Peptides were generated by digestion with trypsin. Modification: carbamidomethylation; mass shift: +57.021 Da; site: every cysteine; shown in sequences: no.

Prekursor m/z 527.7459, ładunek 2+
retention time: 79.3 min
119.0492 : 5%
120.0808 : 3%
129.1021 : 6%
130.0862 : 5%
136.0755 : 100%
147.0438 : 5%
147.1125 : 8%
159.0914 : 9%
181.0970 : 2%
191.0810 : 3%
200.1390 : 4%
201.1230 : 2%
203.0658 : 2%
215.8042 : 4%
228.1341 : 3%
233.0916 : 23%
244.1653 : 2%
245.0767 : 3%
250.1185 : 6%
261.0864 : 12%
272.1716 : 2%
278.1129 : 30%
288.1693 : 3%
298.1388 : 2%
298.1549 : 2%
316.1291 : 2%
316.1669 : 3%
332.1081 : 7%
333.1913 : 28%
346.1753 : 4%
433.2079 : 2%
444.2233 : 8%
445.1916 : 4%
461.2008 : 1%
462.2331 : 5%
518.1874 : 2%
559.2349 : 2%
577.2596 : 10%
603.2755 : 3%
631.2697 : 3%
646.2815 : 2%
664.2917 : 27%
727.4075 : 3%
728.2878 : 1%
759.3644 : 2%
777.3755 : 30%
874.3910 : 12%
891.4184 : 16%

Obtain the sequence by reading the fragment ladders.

Given a precursor m/z of 527.7459 and a charge of 2+, the neutral mass equals 1053.477 Da.

For the y series, read from the C-terminus and start from water plus a proton (19.018):
y1 147.1125: +128.0947 = K
y2 333.1913: +186.0788 = W
y3 462.2331: +129.0418 = E
y4 577.2596: +115.0265 = D
y5 664.2917: +87.0321 = S
y6 777.3755: +113.0838 = L/I
y7 891.4184: +114.0429 = N
Intact peptide (MH+) less the final y ion: 163.07 = Y

Result: YNLSDEWK, 1053.477 Da (calculated). The mass differences alone cannot distinguish L from I.

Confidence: confident, 99%
Peak labels: 129.1021 y1-H2O, 130.0862 y1-NH3, 136.0755 imm. Y, 147.1125 y1, 159.0914 imm. W, 200.1390 NL-CO internal, 201.1230 LS internal, 203.0658 SD internal, 228.1341 NL internal, 245.0767 DE internal, 250.1185 a2, 261.0864 b2-NH3, 278.1129 b2, 316.1291 EW internal, 316.1669 y2-NH3, 332.1081 SDE internal, 333.1913 y2, 444.2233 y3-H2O, 445.1916 LSDE internal, 461.2008 b4-NH3, 462.2331 y3, 518.1874 SDEW internal, 577.2596 y4, 646.2815 y5-H2O, 664.2917 y5, 759.3644 y6-H2O, 777.3755 y6, 874.3910 y7-NH3, 891.4184 y7